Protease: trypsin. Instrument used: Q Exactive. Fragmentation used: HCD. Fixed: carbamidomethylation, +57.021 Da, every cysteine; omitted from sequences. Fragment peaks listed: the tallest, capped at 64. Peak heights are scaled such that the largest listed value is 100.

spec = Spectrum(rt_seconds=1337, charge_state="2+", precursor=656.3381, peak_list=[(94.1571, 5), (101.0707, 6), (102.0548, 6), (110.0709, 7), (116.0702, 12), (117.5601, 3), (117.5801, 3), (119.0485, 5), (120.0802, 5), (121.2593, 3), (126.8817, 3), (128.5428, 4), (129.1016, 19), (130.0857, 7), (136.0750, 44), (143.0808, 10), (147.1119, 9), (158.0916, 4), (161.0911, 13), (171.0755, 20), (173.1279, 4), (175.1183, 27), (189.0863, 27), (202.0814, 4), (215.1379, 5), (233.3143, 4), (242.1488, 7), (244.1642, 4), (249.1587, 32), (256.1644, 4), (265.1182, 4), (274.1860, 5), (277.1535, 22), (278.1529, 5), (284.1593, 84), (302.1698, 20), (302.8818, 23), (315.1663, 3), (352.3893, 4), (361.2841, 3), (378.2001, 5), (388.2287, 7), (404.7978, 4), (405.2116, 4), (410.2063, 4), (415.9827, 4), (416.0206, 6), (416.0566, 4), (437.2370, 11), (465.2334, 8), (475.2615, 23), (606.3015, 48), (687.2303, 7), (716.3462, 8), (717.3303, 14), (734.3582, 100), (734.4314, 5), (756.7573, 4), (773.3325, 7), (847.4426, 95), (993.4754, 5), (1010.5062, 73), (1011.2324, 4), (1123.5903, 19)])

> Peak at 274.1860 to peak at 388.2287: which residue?
gap=114.0427; residue=asparagine (N); residue mass=114.0429

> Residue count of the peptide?
Residue count: 11.

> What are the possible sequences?
STLYLQMSNVR
Match confidence: 0.99

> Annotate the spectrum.
175.12 → y1 +R
274.19 → y2 +V
388.23 → y3 +N
475.26 → y4 +S
606.30 → y5 +M
734.36 → y6 +Q
847.44 → y7 +L
1010.51 → y8 +Y
1123.59 → y9 +L
189.09 → b2 +ST
302.17 → b3 +L
465.23 → b4 +Y
158.09 → y1-17
716.35 → y6-18
717.33 → y6-17
993.48 → y8-17
171.08 → b2-18
284.16 → b3-18
161.09 → a2
437.24 → a4
202.08 → internal SN
215.14 → internal TL
242.15 → internal LQ
249.16 → internal LY-28
277.15 → internal LY
378.20 → internal TLY
405.21 → internal YLQ
101.07 → immonium Q
136.08 → immonium Y

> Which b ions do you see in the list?
b2, b3 and b4.

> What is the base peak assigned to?
It is y6 at m/z 734.3582: the last 6 residues (QMSNVR), charge 1+.

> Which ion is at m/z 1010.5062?
At m/z 1010.5062: y8, corresponding to the last 8 residues (YLQMSNVR), charge 1+.